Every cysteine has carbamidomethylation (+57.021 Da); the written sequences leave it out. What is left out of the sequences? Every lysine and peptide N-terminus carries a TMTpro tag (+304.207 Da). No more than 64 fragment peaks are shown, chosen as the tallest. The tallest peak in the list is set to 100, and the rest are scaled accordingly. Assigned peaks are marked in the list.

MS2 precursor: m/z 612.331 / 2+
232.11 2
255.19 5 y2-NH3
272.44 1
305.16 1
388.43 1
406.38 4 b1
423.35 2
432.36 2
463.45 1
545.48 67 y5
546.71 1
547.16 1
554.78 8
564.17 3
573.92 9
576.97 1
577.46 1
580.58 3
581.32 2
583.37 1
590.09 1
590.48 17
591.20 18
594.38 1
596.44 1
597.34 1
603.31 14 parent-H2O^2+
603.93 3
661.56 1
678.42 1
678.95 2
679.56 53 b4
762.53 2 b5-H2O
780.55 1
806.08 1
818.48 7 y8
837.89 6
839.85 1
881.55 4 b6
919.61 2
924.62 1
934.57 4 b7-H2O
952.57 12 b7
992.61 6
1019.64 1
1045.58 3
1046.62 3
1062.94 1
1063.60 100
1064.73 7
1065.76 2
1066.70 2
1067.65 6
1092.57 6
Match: TGTDTTAPR, confident
Modifications: only the fixed ones; Chemical formula: C44[13C]7H87N13[15N]2O19; Calculated mass: 1222.6478 Da; Explained intensity: 41%; Bond coverage: 4 of 8; Organism: Mus musculus; Cleavage: one end was not made by the enzyme; Order taken from the database: G2-D4, P8-R9

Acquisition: Source organism: Mus musculus. Digestion was done with trypsin. Fragmentation: CID; instrument: Orbitrap Eclipse. MS2 resolution: low (0.5 m/z tolerance).